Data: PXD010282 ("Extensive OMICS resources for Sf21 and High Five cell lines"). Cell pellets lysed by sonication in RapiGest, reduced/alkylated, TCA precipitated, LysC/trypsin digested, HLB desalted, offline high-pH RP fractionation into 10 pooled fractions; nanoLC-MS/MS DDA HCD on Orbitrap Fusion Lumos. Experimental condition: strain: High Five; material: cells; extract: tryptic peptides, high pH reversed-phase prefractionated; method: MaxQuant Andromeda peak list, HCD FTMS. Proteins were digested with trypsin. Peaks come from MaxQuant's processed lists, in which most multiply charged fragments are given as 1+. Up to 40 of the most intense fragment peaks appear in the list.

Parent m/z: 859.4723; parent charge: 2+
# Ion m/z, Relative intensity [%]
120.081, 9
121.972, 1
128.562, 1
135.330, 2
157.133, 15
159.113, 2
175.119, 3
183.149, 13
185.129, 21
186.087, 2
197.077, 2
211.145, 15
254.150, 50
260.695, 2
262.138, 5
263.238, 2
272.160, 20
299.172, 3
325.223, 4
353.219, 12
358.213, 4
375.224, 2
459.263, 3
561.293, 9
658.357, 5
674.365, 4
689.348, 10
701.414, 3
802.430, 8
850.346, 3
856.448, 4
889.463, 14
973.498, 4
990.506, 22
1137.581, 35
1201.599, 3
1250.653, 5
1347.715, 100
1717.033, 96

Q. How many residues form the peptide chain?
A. 16 residues in total.

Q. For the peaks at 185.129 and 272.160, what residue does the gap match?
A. Taking the difference yields 87.031, in agreement with serine (S), residue mass 87.032.

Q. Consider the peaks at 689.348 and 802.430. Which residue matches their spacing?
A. Peak-to-peak difference 113.082; matches leucine or isoleucine (L/I), residue mass 113.084.

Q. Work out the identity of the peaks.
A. y2 +DK 262.138, y3 +L 375.224, y5 +GE 561.293, y6 +Q 689.348, y7 +L 802.430, y8 +S 889.463, y9 +T 990.506, y10 +F 1137.581, y11 +L 1250.653, y12 +P 1347.715, y12(2+) 674.365, b2 +AI 185.129, b3 +S 272.160, y9-NH3 973.498, b3-H2O 254.150, b4-H2O 353.219, a2 157.133, int. PL-CO 183.149, int. QG 186.087, int. PL 211.145, int. LQG 299.172, int. PLF 358.213, int. PLFT 459.263, immonium F 120.081

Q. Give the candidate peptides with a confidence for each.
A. AISVPLFTSLQGELDK (0.99)

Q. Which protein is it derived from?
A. Protein BCCIP homolog (LOC113494719, A0A7E5VKX2, Trichoplusia ni), residues 177 to 192 (not unique: other genes encoding it, 1).

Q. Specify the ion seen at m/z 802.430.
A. The peak at m/z 802.430 is assigned to y7, which represents the last 7 residues (LQGELDK), charge 1+.